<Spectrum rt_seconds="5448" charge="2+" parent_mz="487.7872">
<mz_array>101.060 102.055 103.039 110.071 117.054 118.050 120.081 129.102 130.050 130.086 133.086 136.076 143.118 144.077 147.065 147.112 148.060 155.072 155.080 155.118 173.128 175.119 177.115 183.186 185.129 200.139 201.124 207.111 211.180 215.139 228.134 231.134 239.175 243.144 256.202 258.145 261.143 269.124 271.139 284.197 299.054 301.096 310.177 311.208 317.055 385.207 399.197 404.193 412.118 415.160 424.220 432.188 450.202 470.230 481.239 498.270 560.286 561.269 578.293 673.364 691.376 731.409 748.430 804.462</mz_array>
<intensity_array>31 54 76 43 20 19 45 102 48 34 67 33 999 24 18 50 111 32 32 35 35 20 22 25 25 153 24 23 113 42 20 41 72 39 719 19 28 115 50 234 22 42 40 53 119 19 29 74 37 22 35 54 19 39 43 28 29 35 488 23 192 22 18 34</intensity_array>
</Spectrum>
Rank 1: [Carbamidomethyl]-LLIPGNYK, 85%
PTMs: carbamidomethylation on the N-terminus
Chemical formula: C46H75N11O12
Precursor error: +0.2 ppm
Share of listed intensity explained: 62%
Backbone bonds with an ion: 7 of 7
Protein: Carboxypeptidase E (CPE, P16870)
Species: Homo sapiens
Assigned peaks: 129.102: y1-H2O, 130.086: y1-NH3, 136.076: immonium Y, 143.118: a1, 147.112: y1, 155.080: int PG, 256.202: a2, 269.124: int PGN, 284.197: b2, 310.177: y2, 424.220: y3, 432.188: int PGNY, 481.239: y4, 561.269: y5-NH3, 578.293: y5, 691.376: y6, 804.462: y7

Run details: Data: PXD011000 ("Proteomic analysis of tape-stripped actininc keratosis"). Species sampled: Homo sapiens. Experimental condition: material: skin stratum corneum (tape strip); clinical group: normal skin. Enzyme used for proteolysis: trypsin. Instrument: Q Exactive (fragmentation by HCD).